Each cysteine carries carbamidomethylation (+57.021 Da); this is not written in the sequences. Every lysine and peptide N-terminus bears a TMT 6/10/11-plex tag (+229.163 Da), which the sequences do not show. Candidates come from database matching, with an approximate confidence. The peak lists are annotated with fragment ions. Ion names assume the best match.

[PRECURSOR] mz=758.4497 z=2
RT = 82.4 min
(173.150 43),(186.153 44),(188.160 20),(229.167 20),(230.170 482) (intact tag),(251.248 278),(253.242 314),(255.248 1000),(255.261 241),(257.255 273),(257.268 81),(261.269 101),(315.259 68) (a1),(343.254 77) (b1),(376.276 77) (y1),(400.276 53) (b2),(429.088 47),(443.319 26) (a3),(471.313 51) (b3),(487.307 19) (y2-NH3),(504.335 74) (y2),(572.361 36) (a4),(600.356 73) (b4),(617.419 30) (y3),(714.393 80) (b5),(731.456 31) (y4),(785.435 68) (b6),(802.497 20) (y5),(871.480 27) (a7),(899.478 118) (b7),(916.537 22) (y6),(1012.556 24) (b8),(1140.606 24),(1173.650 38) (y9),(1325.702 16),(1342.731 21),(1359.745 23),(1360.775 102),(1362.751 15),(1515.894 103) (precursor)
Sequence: IGAENANLQK
Estimated probability: 99%
Mods: only the fixed ones; Elemental formula: C60[13C]8H116N16[15N]2O20; Monoisotopic mass: 1514.8822 Da; Bonds covered: 9 of 9; Protein match: Carbonic anhydrase (A0A3Q2G2H2); Organism: Cyprinodon variegatus; Measured neutral mass: 1514.885 Da; Order not shown by the fragments: none

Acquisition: The sample was sourced from Cyprinodon variegatus. Sample details: run type: fraction series; material: liver; sex: male; TMT mix: 5 ethinyl estradiol 100 ng/L pools and 5 solvent control (DMSO) pools; time: 7 days exposure. Protein cleavage by trypsin. Spectra were acquired on LTQ Orbitrap Elite.